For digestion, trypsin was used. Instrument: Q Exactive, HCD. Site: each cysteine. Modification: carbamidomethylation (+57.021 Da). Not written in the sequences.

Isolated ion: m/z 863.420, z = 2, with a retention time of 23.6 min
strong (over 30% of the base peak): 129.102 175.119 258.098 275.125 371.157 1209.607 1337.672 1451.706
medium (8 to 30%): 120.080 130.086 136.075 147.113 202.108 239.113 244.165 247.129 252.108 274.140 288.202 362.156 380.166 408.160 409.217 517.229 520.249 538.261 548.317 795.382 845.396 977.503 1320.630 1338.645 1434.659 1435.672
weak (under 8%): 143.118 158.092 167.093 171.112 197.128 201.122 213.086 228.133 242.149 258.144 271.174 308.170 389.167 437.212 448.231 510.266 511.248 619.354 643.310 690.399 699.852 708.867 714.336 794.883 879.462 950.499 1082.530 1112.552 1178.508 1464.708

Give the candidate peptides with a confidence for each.
HHNQPYCGIAPYIR
Conf.: confident

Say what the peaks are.
1209.61	y10
275.13	b2
1451.71	y12
175.12	y1
371.16	b3-H2O
1337.67	y11
252.11	internal HN
136.08	immonium Y
517.23	b4
247.13	a2
548.32	y4
1320.63	y11-NH3
380.17	internal HNQ
288.20	y2
389.17	b3
158.09	y1-NH3
242.15	internal GIA
619.35	y5
794.88	y13(2+)
271.17	y2-NH3
171.11	internal GI
143.12	internal GI-CO
1112.55	y9
1178.51	b10

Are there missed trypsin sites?
No site was missed.

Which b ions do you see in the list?
b2, b3, b4 and b10.

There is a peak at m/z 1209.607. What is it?
The peak at m/z 1209.607 comes from y10, that is, the last 10 residues (PYCGIAPYIR), charge 1+.